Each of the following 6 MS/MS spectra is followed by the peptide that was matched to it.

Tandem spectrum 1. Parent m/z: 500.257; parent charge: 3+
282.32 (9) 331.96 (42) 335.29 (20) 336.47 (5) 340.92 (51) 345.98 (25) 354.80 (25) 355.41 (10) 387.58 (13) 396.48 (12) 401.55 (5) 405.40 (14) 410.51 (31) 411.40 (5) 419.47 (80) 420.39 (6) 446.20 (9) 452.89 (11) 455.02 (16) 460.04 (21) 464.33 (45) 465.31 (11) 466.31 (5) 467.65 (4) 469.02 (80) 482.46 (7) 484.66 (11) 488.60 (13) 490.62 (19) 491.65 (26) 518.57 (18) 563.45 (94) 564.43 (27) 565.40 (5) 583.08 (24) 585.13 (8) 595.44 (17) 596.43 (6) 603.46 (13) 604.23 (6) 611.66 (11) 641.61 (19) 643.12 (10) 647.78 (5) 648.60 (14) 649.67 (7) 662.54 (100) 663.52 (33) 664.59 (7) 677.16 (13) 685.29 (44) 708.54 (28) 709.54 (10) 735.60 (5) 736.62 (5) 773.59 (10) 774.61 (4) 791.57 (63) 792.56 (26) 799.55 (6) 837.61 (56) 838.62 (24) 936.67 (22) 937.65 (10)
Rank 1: TLHNELEVVEGMK, 99%
PTMs: none
Calculated mass: 1497.7497 Da
Explained intensity: 73%
Backbone bonds with an ion: 9 of 12
Precursor neutral mass: 1497.749 Da
Ion assignments:
282.32 (9)(y5++) 331.96 (42)(y6++) 335.29 (20)(y3) 336.47 (5)(none) 340.92 (51)(none) 345.98 (25)(b6-H2O++) 354.80 (25)(b6++) 355.41 (10)(none) 387.58 (13)(none) 396.48 (12)(y7++) 401.55 (5)(none) 405.40 (14)(none) 410.51 (31)(b7-H2O++) 411.40 (5)(none) 419.47 (80)(b7++) 420.39 (6)(none) 446.20 (9)(none) 452.89 (11)(y8++) 455.02 (16)(none) 460.04 (21)(b8-H2O++) 464.33 (45)(y4) 465.31 (11)(y4 iso1) 466.31 (5)(none) 467.65 (4)(none) 469.02 (80)(b8++) 482.46 (7)(none) 484.66 (11)(none) 488.60 (13)(none) 490.62 (19)(none) 491.65 (26)(none) 518.57 (18)(b9++) 563.45 (94)(y5) 564.43 (27)(y5 iso1) 565.40 (5)(none) 583.08 (24)(b10++) 585.13 (8)(none) 595.44 (17)(b5) 596.43 (6)(b5 iso1) 603.46 (13)(none) 604.23 (6)(none) 611.66 (11)(b11++) 641.61 (19)(none) 643.12 (10)(y11++) 647.78 (5)(none) 648.60 (14)(none) 649.67 (7)(none) 662.54 (100)(y6) 663.52 (33)(y6 iso1) 664.59 (7)(none) 677.16 (13)(b12++) 685.29 (44)(none) 708.54 (28)(b6) 709.54 (10)(b6 iso1) 735.60 (5)(none) 736.62 (5)(none) 773.59 (10)(none) 774.61 (4)(none) 791.57 (63)(y7) 792.56 (26)(y7 iso1) 799.55 (6)(none) 837.61 (56)(b7) 838.62 (24)(b7 iso1) 936.67 (22)(b8) 937.65 (10)(b8 iso1)

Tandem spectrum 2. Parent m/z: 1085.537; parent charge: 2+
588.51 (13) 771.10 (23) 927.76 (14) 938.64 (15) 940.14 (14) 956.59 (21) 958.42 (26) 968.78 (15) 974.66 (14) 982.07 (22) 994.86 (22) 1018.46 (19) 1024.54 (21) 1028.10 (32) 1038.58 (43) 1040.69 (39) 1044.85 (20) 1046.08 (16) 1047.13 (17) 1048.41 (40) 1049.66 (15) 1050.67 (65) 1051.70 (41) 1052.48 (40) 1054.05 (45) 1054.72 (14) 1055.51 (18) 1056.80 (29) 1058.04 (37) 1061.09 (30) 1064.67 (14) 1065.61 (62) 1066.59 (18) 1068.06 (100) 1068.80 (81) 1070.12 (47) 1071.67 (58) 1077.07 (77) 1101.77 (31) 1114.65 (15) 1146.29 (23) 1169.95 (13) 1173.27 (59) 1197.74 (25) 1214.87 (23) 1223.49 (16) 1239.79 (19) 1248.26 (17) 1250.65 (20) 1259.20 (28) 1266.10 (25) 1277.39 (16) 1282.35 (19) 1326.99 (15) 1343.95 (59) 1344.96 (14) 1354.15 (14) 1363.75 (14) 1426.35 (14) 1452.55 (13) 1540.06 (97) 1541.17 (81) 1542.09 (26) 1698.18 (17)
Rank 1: QQESGTPVELQQQESGTPVK, 90%
PTMs: none
Calculated mass: 2169.0550 Da
Explained intensity: 20%
Backbone bonds with an ion: 7 of 19
Precursor neutral mass: 2169.059 Da
Ion assignments:
588.51 (13)(y6) 771.10 (23)(none) 927.76 (14)(none) 938.64 (15)(b9-H2O) 940.14 (14)(none) 956.59 (21)(b9) 958.42 (26)(none) 968.78 (15)(none) 974.66 (14)(none) 982.07 (22)(none) 994.86 (22)(none) 1018.46 (19)(none) 1024.54 (21)(none) 1028.10 (32)(none) 1038.58 (43)(none) 1040.69 (39)(none) 1044.85 (20)(none) 1046.08 (16)(none) 1047.13 (17)(none) 1048.41 (40)(none) 1049.66 (15)(none) 1050.67 (65)(none) 1051.70 (41)(none) 1052.48 (40)(none) 1054.05 (45)(none) 1054.72 (14)(none) 1055.51 (18)(none) 1056.80 (29)(none) 1058.04 (37)(none) 1061.09 (30)(none) 1064.67 (14)(none) 1065.61 (62)(none) 1066.59 (18)(none) 1068.06 (100)(none) 1068.80 (81)(none) 1070.12 (47)(none) 1071.67 (58)(none) 1077.07 (77)(none) 1101.77 (31)(y10) 1114.65 (15)(none) 1146.29 (23)(none) 1169.95 (13)(none) 1173.27 (59)(none) 1197.74 (25)(b11) 1214.87 (23)(y11) 1223.49 (16)(none) 1239.79 (19)(none) 1248.26 (17)(none) 1250.65 (20)(none) 1259.20 (28)(none) 1266.10 (25)(none) 1277.39 (16)(none) 1282.35 (19)(none) 1326.99 (15)(none) 1343.95 (59)(y12) 1344.96 (14)(y12 iso1) 1354.15 (14)(none) 1363.75 (14)(none) 1426.35 (14)(none) 1452.55 (13)(none) 1540.06 (97)(y14) 1541.17 (81)(y14 iso1) 1542.09 (26)(none) 1698.18 (17)(y16)

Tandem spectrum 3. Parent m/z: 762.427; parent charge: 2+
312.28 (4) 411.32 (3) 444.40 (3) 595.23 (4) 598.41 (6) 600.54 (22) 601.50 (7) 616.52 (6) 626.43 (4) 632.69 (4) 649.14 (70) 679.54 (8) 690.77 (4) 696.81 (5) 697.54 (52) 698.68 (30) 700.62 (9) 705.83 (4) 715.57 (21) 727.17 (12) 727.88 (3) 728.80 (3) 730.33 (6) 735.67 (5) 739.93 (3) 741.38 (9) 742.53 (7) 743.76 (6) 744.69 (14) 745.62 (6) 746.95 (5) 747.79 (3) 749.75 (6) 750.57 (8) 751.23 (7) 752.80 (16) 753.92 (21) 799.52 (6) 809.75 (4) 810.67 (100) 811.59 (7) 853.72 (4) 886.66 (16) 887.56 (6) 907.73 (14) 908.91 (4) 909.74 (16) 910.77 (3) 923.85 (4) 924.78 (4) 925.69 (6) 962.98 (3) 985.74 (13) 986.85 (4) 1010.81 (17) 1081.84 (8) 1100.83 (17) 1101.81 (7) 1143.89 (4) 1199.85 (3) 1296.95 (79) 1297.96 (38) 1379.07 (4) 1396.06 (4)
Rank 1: KVPVDVSVVGYYAK, 99%
PTMs: none
Calculated mass: 1522.8395 Da
Explained intensity: 40%
Backbone bonds with an ion: 9 of 13
Precursor neutral mass: 1522.839 Da
Ion assignments:
312.28 (4)(none) 411.32 (3)(none) 444.40 (3)(none) 595.23 (4)(none) 598.41 (6)(none) 600.54 (22)(y11++) 601.50 (7)(y5) 616.52 (6)(none) 626.43 (4)(none) 632.69 (4)(none) 649.14 (70)(y12++) 679.54 (8)(none) 690.77 (4)(none) 696.81 (5)(none) 697.54 (52)(none) 698.68 (30)(none) 700.62 (9)(y6) 705.83 (4)(none) 715.57 (21)(none) 727.17 (12)(none) 727.88 (3)(none) 728.80 (3)(none) 730.33 (6)(none) 735.67 (5)(none) 739.93 (3)(none) 741.38 (9)(none) 742.53 (7)(none) 743.76 (6)(none) 744.69 (14)(none) 745.62 (6)(none) 746.95 (5)(none) 747.79 (3)(none) 749.75 (6)(none) 750.57 (8)(none) 751.23 (7)(none) 752.80 (16)(none) 753.92 (21)(parent-H2O++) 799.52 (6)(none) 809.75 (4)(none) 810.67 (100)(none) 811.59 (7)(none) 853.72 (4)(none) 886.66 (16)(y8) 887.56 (6)(y8 iso1) 907.73 (14)(none) 908.91 (4)(none) 909.74 (16)(none) 910.77 (3)(none) 923.85 (4)(b9) 924.78 (4)(none) 925.69 (6)(none) 962.98 (3)(none) 985.74 (13)(y9) 986.85 (4)(y9 iso1) 1010.81 (17)(none) 1081.84 (8)(none) 1100.83 (17)(y10) 1101.81 (7)(y10 iso1) 1143.89 (4)(b11) 1199.85 (3)(y11) 1296.95 (79)(y12) 1297.96 (38)(y12 iso1) 1379.07 (4)(none) 1396.06 (4)(y13)

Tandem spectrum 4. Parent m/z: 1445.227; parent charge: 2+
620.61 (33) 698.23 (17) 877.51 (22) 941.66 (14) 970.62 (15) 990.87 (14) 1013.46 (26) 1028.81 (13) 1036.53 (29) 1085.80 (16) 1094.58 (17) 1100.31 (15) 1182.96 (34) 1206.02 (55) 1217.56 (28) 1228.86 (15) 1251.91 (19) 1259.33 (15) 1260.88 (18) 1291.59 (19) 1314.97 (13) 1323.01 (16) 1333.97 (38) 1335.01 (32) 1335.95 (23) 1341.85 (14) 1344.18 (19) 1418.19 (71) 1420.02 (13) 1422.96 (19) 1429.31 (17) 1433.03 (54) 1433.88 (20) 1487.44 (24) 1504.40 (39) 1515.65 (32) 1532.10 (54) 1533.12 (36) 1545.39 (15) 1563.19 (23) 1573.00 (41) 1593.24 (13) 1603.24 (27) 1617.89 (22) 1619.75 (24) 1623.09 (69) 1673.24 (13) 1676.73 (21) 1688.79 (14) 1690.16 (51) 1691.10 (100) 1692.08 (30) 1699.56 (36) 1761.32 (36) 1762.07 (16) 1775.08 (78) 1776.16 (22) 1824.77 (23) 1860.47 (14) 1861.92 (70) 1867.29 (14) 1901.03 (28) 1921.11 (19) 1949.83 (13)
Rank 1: LVEDILEESTASAVVEDVLDAAADTVSK, 90%
PTMs: none
Calculated mass: 2888.4390 Da
Explained intensity: 27%
Backbone bonds with an ion: 11 of 27
Precursor neutral mass: 2888.439 Da
Ion assignments:
620.61 (33)(y6) 698.23 (17)(none) 877.51 (22)(none) 941.66 (14)(b8) 970.62 (15)(none) 990.87 (14)(y10) 1013.46 (26)(none) 1028.81 (13)(b9) 1036.53 (29)(none) 1085.80 (16)(none) 1094.58 (17)(none) 1100.31 (15)(none) 1182.96 (34)(b11-H2O) 1206.02 (55)(none) 1217.56 (28)(y24++) 1228.86 (15)(none) 1251.91 (19)(none) 1259.33 (15)(none) 1260.88 (18)(none) 1291.59 (19)(none) 1314.97 (13)(none) 1323.01 (16)(none) 1333.97 (38)(y13) 1335.01 (32)(y13 iso1) 1335.95 (23)(none) 1341.85 (14)(none) 1344.18 (19)(none) 1418.19 (71)(none) 1420.02 (13)(none) 1422.96 (19)(none) 1429.31 (17)(none) 1433.03 (54)(y14) 1433.88 (20)(y14 iso1) 1487.44 (24)(none) 1504.40 (39)(none) 1515.65 (32)(none) 1532.10 (54)(y15) 1533.12 (36)(y15 iso1) 1545.39 (15)(none) 1563.19 (23)(none) 1573.00 (41)(none) 1593.24 (13)(none) 1603.24 (27)(y16) 1617.89 (22)(none) 1619.75 (24)(none) 1623.09 (69)(none) 1673.24 (13)(none) 1676.73 (21)(none) 1688.79 (14)(none) 1690.16 (51)(y17) 1691.10 (100)(none) 1692.08 (30)(none) 1699.56 (36)(none) 1761.32 (36)(y18) 1762.07 (16)(none) 1775.08 (78)(none) 1776.16 (22)(none) 1824.77 (23)(none) 1860.47 (14)(none) 1861.92 (70)(none) 1867.29 (14)(none) 1901.03 (28)(none) 1921.11 (19)(none) 1949.83 (13)(none)

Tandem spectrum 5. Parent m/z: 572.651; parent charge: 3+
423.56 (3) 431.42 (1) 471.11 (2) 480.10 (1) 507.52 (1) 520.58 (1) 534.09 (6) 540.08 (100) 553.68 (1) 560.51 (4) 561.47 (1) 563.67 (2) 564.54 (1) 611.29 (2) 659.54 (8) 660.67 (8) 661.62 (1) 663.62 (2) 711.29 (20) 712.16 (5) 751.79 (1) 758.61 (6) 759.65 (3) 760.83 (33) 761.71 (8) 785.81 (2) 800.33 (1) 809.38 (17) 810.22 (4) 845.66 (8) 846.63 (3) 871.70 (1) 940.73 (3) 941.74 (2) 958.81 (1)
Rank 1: VPVTVDFISVVEFHK, 99%
PTMs: none
Calculated mass: 1714.9294 Da
Explained intensity: 75%
Backbone bonds with an ion: 6 of 14
Precursor neutral mass: 1714.931 Da
Ion assignments:
423.56 (3)(y7++) 431.42 (1)(none) 471.11 (2)(none) 480.10 (1)(none) 507.52 (1)(none) 520.58 (1)(none) 534.09 (6)(none) 540.08 (100)(y14+++) 553.68 (1)(none) 560.51 (4)(y4) 561.47 (1)(y4 iso1) 563.67 (2)(none) 564.54 (1)(none) 611.29 (2)(none) 659.54 (8)(y5) 660.67 (8)(none) 661.62 (1)(none) 663.62 (2)(none) 711.29 (20)(y12++) 712.16 (5)(none) 751.79 (1)(none) 758.61 (6)(none) 759.65 (3)(none) 760.83 (33)(y13++) 761.71 (8)(none) 785.81 (2)(none) 800.33 (1)(none) 809.38 (17)(y14++) 810.22 (4)(none) 845.66 (8)(y7) 846.63 (3)(y7 iso1) 871.70 (1)(b8) 940.73 (3)(none) 941.74 (2)(none) 958.81 (1)(none)

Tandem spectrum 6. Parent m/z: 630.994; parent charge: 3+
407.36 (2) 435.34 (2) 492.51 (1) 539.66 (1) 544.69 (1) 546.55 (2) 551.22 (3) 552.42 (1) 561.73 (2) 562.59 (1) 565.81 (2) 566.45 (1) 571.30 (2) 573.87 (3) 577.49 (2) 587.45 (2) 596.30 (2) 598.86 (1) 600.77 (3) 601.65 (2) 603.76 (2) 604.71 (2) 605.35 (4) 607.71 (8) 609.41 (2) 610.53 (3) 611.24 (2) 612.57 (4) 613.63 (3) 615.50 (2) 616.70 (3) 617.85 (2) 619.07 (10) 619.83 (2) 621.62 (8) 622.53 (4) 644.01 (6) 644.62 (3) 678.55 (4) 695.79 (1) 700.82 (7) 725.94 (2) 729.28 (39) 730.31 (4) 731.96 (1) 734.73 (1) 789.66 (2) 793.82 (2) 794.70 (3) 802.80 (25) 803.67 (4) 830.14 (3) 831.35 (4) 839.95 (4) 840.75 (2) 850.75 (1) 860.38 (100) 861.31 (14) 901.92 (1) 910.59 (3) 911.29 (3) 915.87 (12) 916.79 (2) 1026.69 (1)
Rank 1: ATDFGLSVFFKPGETFK, 99%
PTMs: none
Calculated mass: 1889.9564 Da
Explained intensity: 52%
Backbone bonds with an ion: 4 of 16
Precursor neutral mass: 1889.960 Da
Ion assignments:
407.36 (2)(none) 435.34 (2)(b4) 492.51 (1)(none) 539.66 (1)(none) 544.69 (1)(none) 546.55 (2)(none) 551.22 (3)(none) 552.42 (1)(none) 561.73 (2)(none) 562.59 (1)(none) 565.81 (2)(none) 566.45 (1)(none) 571.30 (2)(none) 573.87 (3)(none) 577.49 (2)(none) 587.45 (2)(none) 596.30 (2)(none) 598.86 (1)(none) 600.77 (3)(none) 601.65 (2)(none) 603.76 (2)(none) 604.71 (2)(none) 605.35 (4)(b6) 607.71 (8)(b11++ or y16+++) 609.41 (2)(none) 610.53 (3)(none) 611.24 (2)(none) 612.57 (4)(none) 613.63 (3)(none) 615.50 (2)(none) 616.70 (3)(none) 617.85 (2)(none) 619.07 (10)(none) 619.83 (2)(none) 621.62 (8)(none) 622.53 (4)(none) 644.01 (6)(y11++) 644.62 (3)(none) 678.55 (4)(none) 695.79 (1)(none) 700.82 (7)(none) 725.94 (2)(none) 729.28 (39)(y13++) 730.31 (4)(none) 731.96 (1)(none) 734.73 (1)(none) 789.66 (2)(none) 793.82 (2)(none) 794.70 (3)(none) 802.80 (25)(y14++) 803.67 (4)(none) 830.14 (3)(none) 831.35 (4)(none) 839.95 (4)(none) 840.75 (2)(none) 850.75 (1)(none) 860.38 (100)(y15++) 861.31 (14)(none) 901.92 (1)(none) 910.59 (3)(none) 911.29 (3)(none) 915.87 (12)(none) 916.79 (2)(none) 1026.69 (1)(none)

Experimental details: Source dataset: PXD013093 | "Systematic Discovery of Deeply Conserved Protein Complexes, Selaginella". The analysed material came from Selaginella moellendorffii. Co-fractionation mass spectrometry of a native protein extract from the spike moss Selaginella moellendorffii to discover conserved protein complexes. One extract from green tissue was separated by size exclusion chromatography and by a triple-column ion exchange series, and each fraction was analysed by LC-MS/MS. For digestion, trypsin was used. Analysis was carried out on Orbitrap Fusion Lumos. MS2 resolution: low (0.5 m/z tolerance).